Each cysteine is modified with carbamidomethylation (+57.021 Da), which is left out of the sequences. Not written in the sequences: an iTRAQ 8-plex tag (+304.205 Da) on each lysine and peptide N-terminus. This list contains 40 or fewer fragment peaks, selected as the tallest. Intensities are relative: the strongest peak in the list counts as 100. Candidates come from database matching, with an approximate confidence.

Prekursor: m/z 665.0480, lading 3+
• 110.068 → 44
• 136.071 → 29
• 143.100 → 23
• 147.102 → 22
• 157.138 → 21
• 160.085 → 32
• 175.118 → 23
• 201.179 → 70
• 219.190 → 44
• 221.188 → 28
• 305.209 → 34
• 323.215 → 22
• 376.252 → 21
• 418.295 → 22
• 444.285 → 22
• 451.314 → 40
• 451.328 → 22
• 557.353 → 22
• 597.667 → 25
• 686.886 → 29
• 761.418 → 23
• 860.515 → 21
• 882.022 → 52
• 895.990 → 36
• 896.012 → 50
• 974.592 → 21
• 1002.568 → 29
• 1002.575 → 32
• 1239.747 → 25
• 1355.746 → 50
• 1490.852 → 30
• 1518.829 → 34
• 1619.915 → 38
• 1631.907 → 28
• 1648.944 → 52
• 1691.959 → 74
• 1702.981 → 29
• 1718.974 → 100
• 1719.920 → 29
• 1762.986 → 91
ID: RLTPTEVRDYLAAIA (prob. 0.40); or PGGKAASEDLAGRR (prob. 0.15)
Neutral mass: 1992.122 Da
Matched peaks (top candidate): 1002.58 is b6; 686.89 is b9(2+); 1648.94 is b11; 896.01 is b13(2+); 1239.75 is b8-H2O; 1355.75 is b9-NH3; 1518.83 is b10-NH3; 1631.91 is b11-NH3; 974.59 is a6

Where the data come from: The sample derives from Mus musculus. Experimental condition: material: cultured fibroblast cells; time: 24 h treatment; medium: DMEM with 10% fetal bovine serum; mixed in run: normal NIH-3T3 and Ras-transformed NIH-3T3 cells treated with vehicle (DMSO), geldanamycin, PU-H71 or pochoxime A. Protein cleavage by trypsin. These spectra were measured on TripleTOF 5600.